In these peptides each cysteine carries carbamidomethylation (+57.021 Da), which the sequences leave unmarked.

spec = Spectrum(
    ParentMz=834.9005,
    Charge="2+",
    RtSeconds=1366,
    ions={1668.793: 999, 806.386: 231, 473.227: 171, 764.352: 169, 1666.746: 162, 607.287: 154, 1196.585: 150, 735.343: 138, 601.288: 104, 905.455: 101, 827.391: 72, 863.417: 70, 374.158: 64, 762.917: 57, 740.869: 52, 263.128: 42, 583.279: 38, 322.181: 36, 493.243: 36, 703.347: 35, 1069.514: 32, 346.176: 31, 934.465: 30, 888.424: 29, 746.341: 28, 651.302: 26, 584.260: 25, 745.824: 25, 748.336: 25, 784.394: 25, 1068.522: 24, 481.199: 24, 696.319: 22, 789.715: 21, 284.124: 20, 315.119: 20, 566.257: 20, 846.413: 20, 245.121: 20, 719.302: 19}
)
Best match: TSGQVQYVAQNGNFR
How sure: 99%
Mods: none; Chemical formula: C71H109N23O24; Mass error: -9.1 ppm; Intensity explained: 80%; Backbone bonds with an ion: 11 of 14; Neutral mass: 1667.786 Da
What each peak is: [(1668.793, "precursor"), (806.386, "y7"), (473.227, "b5"), (764.352, "b7"), (607.287, "y5"), (1196.585, "y10"), (735.343, "y6"), (601.288, "b6"), (905.455, "y8"), (863.417, "b8"), (374.158, "b4"), (740.869, "y13 2+"), (583.279, "b6-H2O"), (322.181, "y2"), (493.243, "y4"), (934.465, "b9"), (888.424, "y8-NH3"), (746.341, "b7-H2O"), (584.260, "b6-NH3"), (784.394, "y14 2+"), (1068.522, "y9"), (846.413, "b8-NH3")]

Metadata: The protease here was trypsin.